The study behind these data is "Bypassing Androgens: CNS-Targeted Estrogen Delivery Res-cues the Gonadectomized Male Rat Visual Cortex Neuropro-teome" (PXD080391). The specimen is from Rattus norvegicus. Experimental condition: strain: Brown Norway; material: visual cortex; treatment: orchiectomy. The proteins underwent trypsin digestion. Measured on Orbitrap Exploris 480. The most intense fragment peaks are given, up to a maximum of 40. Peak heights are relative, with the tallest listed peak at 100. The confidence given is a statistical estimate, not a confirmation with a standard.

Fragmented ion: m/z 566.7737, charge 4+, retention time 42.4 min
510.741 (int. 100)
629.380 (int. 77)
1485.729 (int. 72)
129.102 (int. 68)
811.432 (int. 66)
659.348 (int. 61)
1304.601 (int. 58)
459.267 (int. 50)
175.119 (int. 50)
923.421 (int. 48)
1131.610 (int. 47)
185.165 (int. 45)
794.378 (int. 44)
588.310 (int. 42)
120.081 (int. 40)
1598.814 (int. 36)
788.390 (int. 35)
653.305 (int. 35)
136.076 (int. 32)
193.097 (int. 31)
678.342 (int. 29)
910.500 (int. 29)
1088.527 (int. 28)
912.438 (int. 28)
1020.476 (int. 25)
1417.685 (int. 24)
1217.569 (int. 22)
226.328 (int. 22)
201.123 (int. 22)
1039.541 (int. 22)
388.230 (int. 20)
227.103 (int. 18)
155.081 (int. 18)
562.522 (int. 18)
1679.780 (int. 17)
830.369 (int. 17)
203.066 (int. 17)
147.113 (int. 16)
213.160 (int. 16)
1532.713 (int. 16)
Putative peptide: QAQEKFDLSENC(+57.02)SERPGLR
Assignment confidence: 0.90
Chemical formula: C93H150N30O34S; Calculated monoisotopic mass: 2263.0651 Da; Bond coverage: 7 of 18; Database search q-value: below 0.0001; Residues the ladder does not order: Q1-K5, N11-L18
Interpreted peaks: immonium F 120.081 | y1 175.119 | precursor-NH3⁴⁺ 562.522 | b7-NH3 830.369 | y9 1088.527 | y10 1217.569 | y11 1304.601 | y12 1417.685 | y13 1532.713 | y14 1679.780